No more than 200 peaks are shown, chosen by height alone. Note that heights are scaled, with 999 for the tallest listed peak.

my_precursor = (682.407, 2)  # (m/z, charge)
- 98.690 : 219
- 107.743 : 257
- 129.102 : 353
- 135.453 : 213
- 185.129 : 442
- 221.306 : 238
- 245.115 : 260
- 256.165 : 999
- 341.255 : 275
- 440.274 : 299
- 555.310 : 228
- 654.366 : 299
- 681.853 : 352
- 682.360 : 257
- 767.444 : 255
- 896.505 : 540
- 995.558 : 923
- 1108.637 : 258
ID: LAAIVEIVDHKR, probability 99%
Bond coverage: 8 of 11
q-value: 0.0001
Source protein: KOW domain-containing protein (ASPBRDRAFT_77378, A0A1L9UBR2)
Organism: Aspergillus brasiliensis
Residues the ladder does not order: L1-A2, H10-R12
Identified fragments:
ion	m/z
b2	185.129
b3	256.165
y3	440.274
y4	555.310
y5	654.366
y6	767.444
y7	896.505
y8	995.558
y9	1108.637

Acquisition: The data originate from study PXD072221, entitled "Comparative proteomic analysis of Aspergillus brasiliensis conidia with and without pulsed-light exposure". Sample origin: Aspergillus brasiliensis CBS 101740. The sample: strain: CBS 101740; material: conidia; treatment: untreated control; dose: 0 J/cm2. Cleavage enzyme: trypsin. MS/MS acquired on Q Exactive HF.